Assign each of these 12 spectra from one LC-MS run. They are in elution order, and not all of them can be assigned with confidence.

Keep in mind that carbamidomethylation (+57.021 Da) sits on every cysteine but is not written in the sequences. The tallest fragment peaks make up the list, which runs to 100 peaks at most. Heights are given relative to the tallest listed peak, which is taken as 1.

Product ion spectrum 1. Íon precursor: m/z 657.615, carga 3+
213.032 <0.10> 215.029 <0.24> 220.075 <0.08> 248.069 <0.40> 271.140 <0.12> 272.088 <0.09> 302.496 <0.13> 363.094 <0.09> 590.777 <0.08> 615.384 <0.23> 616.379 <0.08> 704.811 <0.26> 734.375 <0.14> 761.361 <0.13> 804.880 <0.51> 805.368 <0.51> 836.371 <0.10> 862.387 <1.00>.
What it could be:
1) SCDSLNN[Deamidated]RCEGSSVQTR 0.25
2) SCDSLN[Deamidated]NRCEGSSVQTR 0.10
The site of the modification is ambiguous.
Peak annotations (first sequence): y15²⁺ at 862.387, y14²⁺ at 804.880, b2 at 248.069, y12²⁺ at 704.811, y7 at 734.375, y13²⁺ at 761.361, b3 at 363.094, a2 at 220.075

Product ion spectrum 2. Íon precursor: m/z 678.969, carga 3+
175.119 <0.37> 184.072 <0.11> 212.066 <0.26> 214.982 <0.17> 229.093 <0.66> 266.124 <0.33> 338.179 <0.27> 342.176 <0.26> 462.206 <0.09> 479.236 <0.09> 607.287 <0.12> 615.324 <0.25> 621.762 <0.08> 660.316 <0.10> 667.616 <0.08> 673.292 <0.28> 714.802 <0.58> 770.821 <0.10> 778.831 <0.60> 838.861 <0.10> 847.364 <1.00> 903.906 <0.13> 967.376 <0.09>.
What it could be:
1) NNIHQWCGSNSNRYER 0.90
Molecular formula: C83H123N31O28S; Backbone bonds with an ion: 6 of 15
Peak annotations: y13²⁺ at 847.364, b2 at 229.093, y12²⁺ at 778.831, y11²⁺ at 714.802, y1 at 175.119, HQ internal at 266.124, precursor-NH3³⁺ at 673.292, b3 at 342.176, b2-NH3 at 212.066, y14²⁺ at 903.906, b5 at 607.287, y13-NH3²⁺ at 838.861, b4 at 479.236, b4-NH3 at 462.206, y10²⁺ at 621.762

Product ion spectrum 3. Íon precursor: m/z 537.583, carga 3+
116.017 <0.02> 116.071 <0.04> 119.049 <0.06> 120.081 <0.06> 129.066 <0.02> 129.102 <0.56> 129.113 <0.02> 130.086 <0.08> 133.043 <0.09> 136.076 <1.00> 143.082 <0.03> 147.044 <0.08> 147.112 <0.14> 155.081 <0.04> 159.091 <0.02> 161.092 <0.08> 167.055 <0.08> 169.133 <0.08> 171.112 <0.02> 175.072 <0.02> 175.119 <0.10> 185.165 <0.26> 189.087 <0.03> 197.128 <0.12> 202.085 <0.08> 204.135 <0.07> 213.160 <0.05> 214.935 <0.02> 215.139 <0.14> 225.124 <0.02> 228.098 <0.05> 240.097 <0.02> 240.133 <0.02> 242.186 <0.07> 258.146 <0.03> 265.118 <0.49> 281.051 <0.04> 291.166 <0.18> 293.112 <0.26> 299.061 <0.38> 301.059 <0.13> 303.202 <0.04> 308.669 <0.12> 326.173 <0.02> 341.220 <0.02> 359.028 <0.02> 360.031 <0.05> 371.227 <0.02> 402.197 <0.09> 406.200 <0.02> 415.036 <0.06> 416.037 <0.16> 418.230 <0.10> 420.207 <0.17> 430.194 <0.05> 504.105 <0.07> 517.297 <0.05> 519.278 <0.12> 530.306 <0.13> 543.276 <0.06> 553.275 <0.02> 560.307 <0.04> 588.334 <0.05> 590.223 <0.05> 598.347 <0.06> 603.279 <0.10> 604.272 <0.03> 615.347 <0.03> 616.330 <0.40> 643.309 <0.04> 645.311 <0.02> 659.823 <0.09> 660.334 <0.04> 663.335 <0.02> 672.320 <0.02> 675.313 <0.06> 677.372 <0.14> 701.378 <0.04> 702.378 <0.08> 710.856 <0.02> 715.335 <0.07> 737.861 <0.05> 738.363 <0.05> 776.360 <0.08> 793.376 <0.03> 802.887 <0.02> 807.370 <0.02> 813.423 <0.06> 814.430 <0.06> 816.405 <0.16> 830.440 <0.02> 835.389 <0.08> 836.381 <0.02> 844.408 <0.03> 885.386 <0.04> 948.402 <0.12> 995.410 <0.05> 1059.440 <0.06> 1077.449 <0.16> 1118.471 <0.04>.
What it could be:
1) YEIKEGDCPVQ[Deamidated]SGK 0.99
Molecular formula: C68H107N17O26S; Backbone bonds with an ion: 11 of 13
Peak annotations: imm Y at 136.076, y1-H2O at 129.102, a2 at 265.118, y6 at 616.330, b2 at 293.112, y3 at 291.166, y4 at 420.207, y10 at 1077.449, y1 at 147.112, y5 at 519.278, y9 at 948.402, y6²⁺ at 308.669, PV internal at 197.128, y11²⁺ at 603.279, y4-H2O at 402.197, y12²⁺ at 659.823, imm C(cam) at 133.043, y1-NH3 at 130.086, PV-CO internal at 169.133, y7 at 776.360, b7 at 835.389, y2 at 204.135, IK internal at 242.186, y13-H2O²⁺ at 715.335, y10-H2O at 1059.440, b8 at 995.410, KEGD internal at 430.194, KE internal at 258.146, PVQ[Deamidated] internal at 326.173, EIK internal at 371.227, b5 at 663.335, b3 at 406.200, KE-H2O internal at 240.133

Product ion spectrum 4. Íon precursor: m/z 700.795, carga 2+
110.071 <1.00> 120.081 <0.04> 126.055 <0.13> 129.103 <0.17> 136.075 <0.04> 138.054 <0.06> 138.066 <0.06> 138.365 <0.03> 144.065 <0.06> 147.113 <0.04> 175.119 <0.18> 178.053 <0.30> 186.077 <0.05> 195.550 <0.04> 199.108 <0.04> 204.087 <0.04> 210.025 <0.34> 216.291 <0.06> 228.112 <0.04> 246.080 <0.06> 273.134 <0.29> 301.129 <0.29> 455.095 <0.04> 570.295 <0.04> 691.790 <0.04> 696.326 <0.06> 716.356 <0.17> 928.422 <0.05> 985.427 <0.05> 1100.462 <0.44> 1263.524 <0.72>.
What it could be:
1) HYDGS[Dehydrated]YSTFGER 0.75
Peak annotations: imm H at 110.071, y11 at 1263.524, y10 at 1100.462, b2 at 301.129, a2 at 273.134, y1 at 175.119, y6 at 696.326, y8 at 928.422, y9 at 985.427, imm Y at 136.075, imm F at 120.081, precursor-H2O²⁺ at 691.790

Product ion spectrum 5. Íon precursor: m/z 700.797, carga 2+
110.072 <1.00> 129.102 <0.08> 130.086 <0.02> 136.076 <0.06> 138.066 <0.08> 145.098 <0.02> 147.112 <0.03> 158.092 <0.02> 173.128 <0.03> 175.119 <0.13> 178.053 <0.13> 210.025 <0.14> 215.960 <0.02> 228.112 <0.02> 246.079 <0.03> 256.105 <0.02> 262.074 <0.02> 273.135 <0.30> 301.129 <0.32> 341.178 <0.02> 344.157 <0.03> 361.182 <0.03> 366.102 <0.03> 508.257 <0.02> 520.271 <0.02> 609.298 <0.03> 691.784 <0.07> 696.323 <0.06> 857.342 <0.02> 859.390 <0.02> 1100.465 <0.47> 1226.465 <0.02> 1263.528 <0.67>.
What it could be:
1) HYD[Dehydrated]GSYSTFGER 0.55
2) HYDGS[Dehydrated]YSTFGER 0.35
The site of the modification is ambiguous.
Peak annotations (first sequence): imm H at 110.072, y11 at 1263.528, y10 at 1100.465, b2 at 301.129, a2 at 273.135, y1 at 175.119, precursor-H2O²⁺ at 691.784, y6 at 696.323, imm Y at 136.076, y5 at 609.298, y3-NH3 at 344.157, y3 at 361.182, y7 at 859.390, b11 at 1226.465, y4 at 508.257, y1-NH3 at 158.092

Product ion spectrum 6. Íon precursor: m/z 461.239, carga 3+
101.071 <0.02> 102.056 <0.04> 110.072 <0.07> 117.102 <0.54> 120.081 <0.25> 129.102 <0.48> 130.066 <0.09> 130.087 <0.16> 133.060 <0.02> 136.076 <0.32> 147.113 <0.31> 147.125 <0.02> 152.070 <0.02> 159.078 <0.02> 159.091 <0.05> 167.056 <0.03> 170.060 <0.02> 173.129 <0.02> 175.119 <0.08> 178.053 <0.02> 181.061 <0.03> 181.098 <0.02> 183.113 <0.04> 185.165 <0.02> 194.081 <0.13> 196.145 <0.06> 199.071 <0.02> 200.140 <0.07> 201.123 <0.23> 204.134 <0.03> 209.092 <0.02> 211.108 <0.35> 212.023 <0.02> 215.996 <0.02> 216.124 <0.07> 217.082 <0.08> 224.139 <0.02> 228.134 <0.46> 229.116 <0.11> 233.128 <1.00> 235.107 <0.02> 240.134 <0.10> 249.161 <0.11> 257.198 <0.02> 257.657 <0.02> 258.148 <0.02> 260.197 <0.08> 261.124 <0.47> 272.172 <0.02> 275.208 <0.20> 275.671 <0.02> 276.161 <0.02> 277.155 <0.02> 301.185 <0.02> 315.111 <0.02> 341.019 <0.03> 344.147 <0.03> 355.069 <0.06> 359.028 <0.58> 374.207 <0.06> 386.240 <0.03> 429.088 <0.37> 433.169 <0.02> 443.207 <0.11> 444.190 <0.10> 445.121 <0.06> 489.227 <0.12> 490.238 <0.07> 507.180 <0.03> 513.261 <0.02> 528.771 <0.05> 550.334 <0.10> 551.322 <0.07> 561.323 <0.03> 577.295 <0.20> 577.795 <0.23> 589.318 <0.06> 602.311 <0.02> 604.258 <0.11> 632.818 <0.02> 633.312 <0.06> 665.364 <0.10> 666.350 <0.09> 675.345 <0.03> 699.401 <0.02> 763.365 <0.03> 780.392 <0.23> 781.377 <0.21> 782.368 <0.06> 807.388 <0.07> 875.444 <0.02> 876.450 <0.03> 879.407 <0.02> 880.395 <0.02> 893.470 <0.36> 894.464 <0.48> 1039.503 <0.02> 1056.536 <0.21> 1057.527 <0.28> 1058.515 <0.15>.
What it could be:
1) VQ[Deamidated]PYLDDFQKK 0.55
2) VQPYLDDFQKK isolated at M+1 0.30
Either deamidation, or the instrument picked a heavier isotope.
Peak annotations (first sequence): y1-H2O at 129.102, y7 at 893.470, b2-H2O at 211.108, imm Y at 136.076, y1 at 147.113, imm F at 120.081, a2 at 201.123, y9²⁺ isotope at 577.795, y6 at 780.392, y8 at 1056.536, y2 at 275.208, y9²⁺ at 577.295, y1-NH3 at 130.087, b4 at 489.227, PYLDD internal at 604.258, b2 at 229.116, y4 at 550.334, y5 at 665.364, PYL internal at 374.207, y10-NH3²⁺ at 633.312, y8²⁺ at 528.771, y6-NH3 at 763.365, y3-NH3 at 386.240, LDD internal at 344.147, y7-NH3 at 876.450, b5 at 602.311, imm Q at 101.071, y10-H2O²⁺ at 632.818, y8-NH3 at 1039.503, y4²⁺ at 275.671, y2-H2O at 257.198

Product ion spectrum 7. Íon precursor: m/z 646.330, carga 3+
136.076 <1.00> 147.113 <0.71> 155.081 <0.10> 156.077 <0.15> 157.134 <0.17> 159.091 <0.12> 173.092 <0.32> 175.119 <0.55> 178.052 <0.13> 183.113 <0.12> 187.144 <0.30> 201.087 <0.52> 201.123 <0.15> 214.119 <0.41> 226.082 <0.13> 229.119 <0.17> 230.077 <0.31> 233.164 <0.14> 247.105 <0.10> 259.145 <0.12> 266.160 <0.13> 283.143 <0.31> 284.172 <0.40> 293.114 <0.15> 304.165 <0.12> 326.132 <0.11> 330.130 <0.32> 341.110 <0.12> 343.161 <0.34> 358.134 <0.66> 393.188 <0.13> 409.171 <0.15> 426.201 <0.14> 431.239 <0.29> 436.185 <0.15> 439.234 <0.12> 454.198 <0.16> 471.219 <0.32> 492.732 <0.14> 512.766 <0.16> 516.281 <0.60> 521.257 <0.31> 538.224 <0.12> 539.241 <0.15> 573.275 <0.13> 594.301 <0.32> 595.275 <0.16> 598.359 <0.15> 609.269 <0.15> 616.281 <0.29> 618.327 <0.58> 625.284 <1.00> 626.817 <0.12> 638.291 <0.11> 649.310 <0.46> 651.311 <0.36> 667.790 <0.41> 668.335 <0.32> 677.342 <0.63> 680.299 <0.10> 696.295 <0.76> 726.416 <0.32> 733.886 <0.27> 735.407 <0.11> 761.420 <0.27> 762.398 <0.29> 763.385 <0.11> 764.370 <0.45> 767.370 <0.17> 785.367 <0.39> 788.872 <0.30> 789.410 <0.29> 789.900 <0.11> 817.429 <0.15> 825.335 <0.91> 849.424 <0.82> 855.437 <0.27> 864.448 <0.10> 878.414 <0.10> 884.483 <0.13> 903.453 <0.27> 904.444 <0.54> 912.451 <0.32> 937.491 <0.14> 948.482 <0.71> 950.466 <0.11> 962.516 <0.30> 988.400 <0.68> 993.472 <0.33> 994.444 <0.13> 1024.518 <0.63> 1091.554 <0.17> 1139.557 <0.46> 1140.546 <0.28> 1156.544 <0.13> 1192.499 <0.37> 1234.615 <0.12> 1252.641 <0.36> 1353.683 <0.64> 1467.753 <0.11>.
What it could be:
1) IN[Deamidated]NQLTLDSNTKYFHK 0.95
Molecular formula: C86H133N23O28; Backbone bonds with an ion: 13 of 15
Peak annotations: imm Y at 136.076, y1 at 147.113, N[Deamidated]NQ internal at 358.134, y11 at 1353.683, y11²⁺ at 677.342, y8 at 1024.518, y9 at 1139.557, y2 at 284.172, y10 at 1252.641, b3 at 343.161, y4 at 594.301, b4 at 471.219, y15²⁺ at 912.451, b6-NH3 at 668.335, y3 at 431.239, y13-NH3²⁺ at 789.410, y12²⁺ at 733.886, y15-H2O²⁺ at 903.453, b2 at 229.119, b4-NH3 at 454.198, y8²⁺ at 512.766, a2 at 201.123, y7 at 937.491, y2-H2O at 266.160, y10²⁺ at 626.817, y10-H2O at 1234.615, KYF internal at 439.234, b3-NH3 at 326.132

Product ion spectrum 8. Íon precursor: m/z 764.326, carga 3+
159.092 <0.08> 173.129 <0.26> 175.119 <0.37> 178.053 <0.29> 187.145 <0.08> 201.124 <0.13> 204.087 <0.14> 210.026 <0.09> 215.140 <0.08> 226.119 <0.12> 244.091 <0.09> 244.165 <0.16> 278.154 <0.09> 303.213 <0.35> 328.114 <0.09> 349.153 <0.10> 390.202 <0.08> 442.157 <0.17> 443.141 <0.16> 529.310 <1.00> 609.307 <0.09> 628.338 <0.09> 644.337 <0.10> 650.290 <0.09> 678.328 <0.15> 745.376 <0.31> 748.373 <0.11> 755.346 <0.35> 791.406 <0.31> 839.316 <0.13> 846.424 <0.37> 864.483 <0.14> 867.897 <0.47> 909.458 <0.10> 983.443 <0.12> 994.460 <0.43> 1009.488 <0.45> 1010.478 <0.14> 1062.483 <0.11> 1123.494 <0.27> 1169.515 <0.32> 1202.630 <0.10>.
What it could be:
1) N[Deamidated]PDNDPQGPWCYTTDPEKR 0.85
2) NPDN[Deamidated]DPQGPWCYTTDPEKR 0.10
The site of the modification is ambiguous.
Molecular formula: C97H139N27O36S; Backbone bonds with an ion: 13 of 18
Peak annotations (first sequence): y4 at 529.310, y14²⁺ at 867.897, y8 at 1009.488, y7 at 846.424, y1 at 175.119, y2 at 303.213, y12²⁺ at 755.346, y9 at 1169.515, y6 at 745.376, b4 at 442.157, b8 at 839.316, PQ internal at 226.119, y5 at 644.337, b3 at 328.114, imm W at 159.092

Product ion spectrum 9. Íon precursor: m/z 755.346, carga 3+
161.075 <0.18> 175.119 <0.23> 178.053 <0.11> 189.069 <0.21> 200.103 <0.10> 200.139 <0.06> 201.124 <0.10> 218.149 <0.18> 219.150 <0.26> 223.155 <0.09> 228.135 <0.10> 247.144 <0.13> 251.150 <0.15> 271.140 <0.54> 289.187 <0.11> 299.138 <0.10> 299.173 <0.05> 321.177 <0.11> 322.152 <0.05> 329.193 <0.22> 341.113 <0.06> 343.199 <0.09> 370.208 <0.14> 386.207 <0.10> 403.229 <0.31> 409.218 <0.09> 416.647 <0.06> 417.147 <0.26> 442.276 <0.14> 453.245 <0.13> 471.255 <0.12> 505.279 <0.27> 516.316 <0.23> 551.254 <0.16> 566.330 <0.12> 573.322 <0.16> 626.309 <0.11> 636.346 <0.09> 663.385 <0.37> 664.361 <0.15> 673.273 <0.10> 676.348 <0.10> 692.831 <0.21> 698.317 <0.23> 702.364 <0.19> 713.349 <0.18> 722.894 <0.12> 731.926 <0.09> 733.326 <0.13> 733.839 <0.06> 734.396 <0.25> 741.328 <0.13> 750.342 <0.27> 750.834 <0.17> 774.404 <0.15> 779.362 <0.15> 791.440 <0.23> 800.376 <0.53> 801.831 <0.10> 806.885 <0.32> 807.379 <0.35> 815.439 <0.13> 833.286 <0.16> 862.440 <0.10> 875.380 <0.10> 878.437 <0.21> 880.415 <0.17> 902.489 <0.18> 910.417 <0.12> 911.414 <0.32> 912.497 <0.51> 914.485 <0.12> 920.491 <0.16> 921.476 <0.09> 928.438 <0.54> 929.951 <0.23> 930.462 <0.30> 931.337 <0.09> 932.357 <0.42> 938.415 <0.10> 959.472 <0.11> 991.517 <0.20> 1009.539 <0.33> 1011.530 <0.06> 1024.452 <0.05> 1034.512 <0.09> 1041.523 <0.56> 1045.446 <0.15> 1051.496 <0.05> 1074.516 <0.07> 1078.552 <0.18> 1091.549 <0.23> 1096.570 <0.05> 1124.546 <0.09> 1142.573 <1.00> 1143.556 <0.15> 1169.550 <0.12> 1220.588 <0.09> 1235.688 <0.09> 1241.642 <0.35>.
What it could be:
1) LGEHNIDVLEGNEQFINAAK and an iron(III) ion in place of three protons (+52.911 Da), position not fixed by the fragments 0.40
Peak annotations: y6 at 663.385, y4 at 403.229, y7 at 791.440, y5 at 516.316, y10 at 1091.549, y8-H2O at 902.489, y2 at 218.149, y8 at 920.491, y14²⁺ at 774.404, y3 at 289.187, y4-NH3 at 386.207, y2-NH3 at 201.124, b8 at 931.337, y9 at 1034.512, y11 at 1220.588, y10-NH3 at 1074.516, y2-H2O at 200.139, b7²⁺ at 416.647

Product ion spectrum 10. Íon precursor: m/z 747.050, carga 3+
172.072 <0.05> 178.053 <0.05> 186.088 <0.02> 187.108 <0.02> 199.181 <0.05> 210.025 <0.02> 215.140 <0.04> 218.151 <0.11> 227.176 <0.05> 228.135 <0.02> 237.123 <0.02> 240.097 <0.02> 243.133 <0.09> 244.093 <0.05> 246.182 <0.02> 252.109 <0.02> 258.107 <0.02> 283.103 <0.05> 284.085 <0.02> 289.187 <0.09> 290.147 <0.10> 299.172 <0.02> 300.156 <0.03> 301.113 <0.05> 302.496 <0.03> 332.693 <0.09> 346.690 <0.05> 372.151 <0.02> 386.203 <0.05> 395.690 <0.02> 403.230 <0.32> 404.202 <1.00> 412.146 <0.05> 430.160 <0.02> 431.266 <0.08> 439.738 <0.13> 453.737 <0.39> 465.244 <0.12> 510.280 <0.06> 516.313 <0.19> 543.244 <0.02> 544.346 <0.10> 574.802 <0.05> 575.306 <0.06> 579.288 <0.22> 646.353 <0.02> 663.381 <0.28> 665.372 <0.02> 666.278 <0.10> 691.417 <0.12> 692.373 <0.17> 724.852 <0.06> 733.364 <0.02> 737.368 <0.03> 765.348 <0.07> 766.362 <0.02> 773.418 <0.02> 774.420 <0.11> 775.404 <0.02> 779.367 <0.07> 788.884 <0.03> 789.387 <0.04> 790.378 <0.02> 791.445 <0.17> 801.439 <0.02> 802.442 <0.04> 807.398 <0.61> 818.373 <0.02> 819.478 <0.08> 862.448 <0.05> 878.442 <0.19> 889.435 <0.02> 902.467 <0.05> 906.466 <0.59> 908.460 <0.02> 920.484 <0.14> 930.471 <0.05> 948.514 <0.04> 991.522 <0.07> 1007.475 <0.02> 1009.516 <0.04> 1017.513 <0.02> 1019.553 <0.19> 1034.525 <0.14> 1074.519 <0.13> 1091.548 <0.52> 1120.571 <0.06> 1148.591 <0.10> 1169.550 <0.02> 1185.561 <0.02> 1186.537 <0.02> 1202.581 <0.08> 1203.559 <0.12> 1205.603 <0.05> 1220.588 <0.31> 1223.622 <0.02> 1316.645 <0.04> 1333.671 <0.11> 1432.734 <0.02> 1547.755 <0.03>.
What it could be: unidentified

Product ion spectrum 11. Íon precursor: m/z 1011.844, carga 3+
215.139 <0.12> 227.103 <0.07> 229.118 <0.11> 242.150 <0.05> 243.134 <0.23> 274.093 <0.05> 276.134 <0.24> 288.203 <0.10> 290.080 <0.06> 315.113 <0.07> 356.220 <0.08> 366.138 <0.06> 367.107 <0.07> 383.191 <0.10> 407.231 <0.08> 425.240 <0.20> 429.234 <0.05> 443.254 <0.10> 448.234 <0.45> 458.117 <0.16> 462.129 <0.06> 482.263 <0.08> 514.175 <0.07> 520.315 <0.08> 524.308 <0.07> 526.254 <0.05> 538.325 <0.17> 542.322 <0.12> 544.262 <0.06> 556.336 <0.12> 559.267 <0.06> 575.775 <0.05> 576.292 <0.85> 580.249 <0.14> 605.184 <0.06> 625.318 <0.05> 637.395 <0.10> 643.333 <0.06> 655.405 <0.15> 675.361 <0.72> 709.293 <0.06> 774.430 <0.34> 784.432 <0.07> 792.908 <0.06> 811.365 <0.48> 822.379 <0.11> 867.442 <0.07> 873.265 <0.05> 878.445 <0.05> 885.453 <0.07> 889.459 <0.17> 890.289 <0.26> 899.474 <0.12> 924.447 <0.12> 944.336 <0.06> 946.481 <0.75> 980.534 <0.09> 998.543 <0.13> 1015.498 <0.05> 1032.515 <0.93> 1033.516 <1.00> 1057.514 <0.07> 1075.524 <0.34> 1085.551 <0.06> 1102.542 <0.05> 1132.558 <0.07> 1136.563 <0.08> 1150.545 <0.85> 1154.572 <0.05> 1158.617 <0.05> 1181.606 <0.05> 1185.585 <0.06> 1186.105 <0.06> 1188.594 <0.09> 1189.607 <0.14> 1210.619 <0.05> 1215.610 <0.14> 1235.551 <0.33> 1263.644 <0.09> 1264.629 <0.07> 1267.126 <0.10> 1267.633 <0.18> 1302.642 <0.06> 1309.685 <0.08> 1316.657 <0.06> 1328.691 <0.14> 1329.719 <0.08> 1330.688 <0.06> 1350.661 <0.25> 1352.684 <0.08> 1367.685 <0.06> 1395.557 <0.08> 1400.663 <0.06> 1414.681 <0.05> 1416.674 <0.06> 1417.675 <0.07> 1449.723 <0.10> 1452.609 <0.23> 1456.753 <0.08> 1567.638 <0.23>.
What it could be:
1) FQVDNNN[Deamidated]RLLLQQVSLPELPGEYSMK 0.70
2) FQVDN[Deamidated]NNRLLLQQVSLPELPGEYSMK 0.10
3) FQVDNN[Deamidated]NRLLLQQVSLPELPGEYSMK 0.05
The site of the modification is ambiguous.
Peak annotations (first sequence): y10 at 1150.545, y7 at 811.365, y12 at 1350.661, b2 at 276.134, b11 at 1328.691, b10 at 1215.610, y8 at 924.447, y13 at 1449.723, b12 at 1456.753, b13²⁺ at 792.908, y20²⁺ at 1158.617, y10²⁺ at 575.775

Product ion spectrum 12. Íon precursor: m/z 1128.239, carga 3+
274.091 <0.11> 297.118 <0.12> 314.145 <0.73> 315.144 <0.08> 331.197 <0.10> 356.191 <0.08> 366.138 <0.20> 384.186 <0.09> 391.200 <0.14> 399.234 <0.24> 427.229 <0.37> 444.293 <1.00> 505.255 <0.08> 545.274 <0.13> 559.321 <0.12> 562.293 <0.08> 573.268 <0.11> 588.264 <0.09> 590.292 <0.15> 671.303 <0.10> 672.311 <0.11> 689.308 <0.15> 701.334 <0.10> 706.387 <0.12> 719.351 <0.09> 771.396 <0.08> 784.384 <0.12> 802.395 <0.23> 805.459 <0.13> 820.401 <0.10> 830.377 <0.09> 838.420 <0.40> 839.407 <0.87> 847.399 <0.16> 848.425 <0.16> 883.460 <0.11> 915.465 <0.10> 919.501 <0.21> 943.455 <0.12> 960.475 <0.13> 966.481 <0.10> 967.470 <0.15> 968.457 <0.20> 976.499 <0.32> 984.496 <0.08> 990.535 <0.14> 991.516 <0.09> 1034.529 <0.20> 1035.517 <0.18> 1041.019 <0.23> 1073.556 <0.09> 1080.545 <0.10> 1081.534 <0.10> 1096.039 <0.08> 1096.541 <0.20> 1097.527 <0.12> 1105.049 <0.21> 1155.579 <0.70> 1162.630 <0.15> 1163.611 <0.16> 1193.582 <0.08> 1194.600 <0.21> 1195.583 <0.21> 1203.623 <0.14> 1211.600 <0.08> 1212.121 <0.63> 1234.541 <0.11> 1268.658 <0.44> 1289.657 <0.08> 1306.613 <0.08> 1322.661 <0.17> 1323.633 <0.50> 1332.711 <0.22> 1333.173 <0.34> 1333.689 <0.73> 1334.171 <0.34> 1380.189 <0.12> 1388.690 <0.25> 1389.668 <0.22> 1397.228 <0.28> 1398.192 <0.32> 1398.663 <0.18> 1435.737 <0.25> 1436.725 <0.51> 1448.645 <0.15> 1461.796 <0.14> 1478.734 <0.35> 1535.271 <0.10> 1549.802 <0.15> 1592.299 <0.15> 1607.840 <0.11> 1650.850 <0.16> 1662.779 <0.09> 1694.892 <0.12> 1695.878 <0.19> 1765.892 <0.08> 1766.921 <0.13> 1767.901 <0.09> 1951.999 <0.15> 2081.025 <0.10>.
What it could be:
1) AQNLYQELLTQEGQ[Deamidated]ASFQGLKDNVFDGLVR 0.55
2) AQNLYQELLTQEGQASFQ[Deamidated]GLKDNVFDGLVR 0.40
The site of the modification is ambiguous.
Peak annotations (first sequence): y4 at 444.293, b3 at 314.145, y21²⁺ at 1155.579, y22²⁺ at 1212.121, y23²⁺ at 1268.658, b4 at 427.229, y26²⁺ at 1478.734, y24²⁺ at 1333.173, y18²⁺ at 976.499, y25²⁺ at 1397.228, y25-NH3²⁺ at 1388.690, a4 at 399.234, y19²⁺ at 1041.019, y12 at 1332.711, y8 at 919.501, y20²⁺ at 1105.049, y20-NH3²⁺ at 1096.541, y9 at 1034.529, b7 at 847.399, b5 at 590.292, y10 at 1162.630, y18 at 1951.999, y28²⁺ at 1592.299, NLY internal at 391.200, y7 at 805.459, b8 at 960.475, y6 at 706.387, y15 at 1694.892, y5 at 559.321, b3-NH3 at 297.118, b8-NH3 at 943.455, y14 at 1607.840, y16²⁺ at 883.460, b5-NH3 at 573.268, b6-NH3 at 701.334, y27²⁺ at 1535.271, y19 at 2081.025, b7-NH3 at 830.377, b9 at 1073.556, QNL internal at 356.191, y20-H2O²⁺ at 1096.039

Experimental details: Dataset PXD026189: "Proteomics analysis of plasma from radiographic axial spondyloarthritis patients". Origin (species): Homo sapiens. Plasma depleted of six abundant proteins (Hu6 affinity cartridge), short SDS-PAGE migration, single band excised, trypsin digestion, label-free LC-MS/MS on Q Exactive HF. Recorded for this sample: material: depleted plasma; treatment: adalimumab; clinical group: axial spondyloarthritis, non-responder. Enzyme used for proteolysis: trypsin. Mass spectrometer used: Q Exactive HF.